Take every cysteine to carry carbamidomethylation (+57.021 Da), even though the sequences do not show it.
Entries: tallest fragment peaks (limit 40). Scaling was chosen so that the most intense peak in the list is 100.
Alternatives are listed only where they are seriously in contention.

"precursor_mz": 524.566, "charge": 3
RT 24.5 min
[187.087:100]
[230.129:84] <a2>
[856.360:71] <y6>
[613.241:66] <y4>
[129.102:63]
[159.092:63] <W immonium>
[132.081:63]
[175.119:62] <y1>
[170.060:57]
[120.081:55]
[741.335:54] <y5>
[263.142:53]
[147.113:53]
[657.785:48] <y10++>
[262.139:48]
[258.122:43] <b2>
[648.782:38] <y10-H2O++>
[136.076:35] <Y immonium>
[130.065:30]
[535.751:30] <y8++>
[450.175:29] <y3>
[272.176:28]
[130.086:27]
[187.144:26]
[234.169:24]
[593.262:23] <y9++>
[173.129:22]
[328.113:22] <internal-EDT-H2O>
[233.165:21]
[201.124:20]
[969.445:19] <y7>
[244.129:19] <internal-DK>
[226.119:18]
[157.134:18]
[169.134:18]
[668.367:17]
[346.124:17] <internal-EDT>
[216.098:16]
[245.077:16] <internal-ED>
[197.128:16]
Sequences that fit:
1. AWEDTLDKYCDR: 99%
PTMs: only the fixed ones
Formula: C67H98N18O24S
Calculated monoisotopic mass: 1570.6722 Da
Explained intensity: 48%
Source protein: Extracellular matrix protein 1 (ECM1, Q16610)
Protein's organism: Homo sapiens
Observed mass: 1570.676 Da
Order not fixed by the main ion series: A1-W2, C10-D11

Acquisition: The sample under study is from Homo sapiens. The sample: material: serum; clinical group: HLA-conferred type 1 diabetes risk; time: time of delivery. Peptides were produced with trypsin as the protease. Fragmentation: HCD; instrument: Q Exactive HF.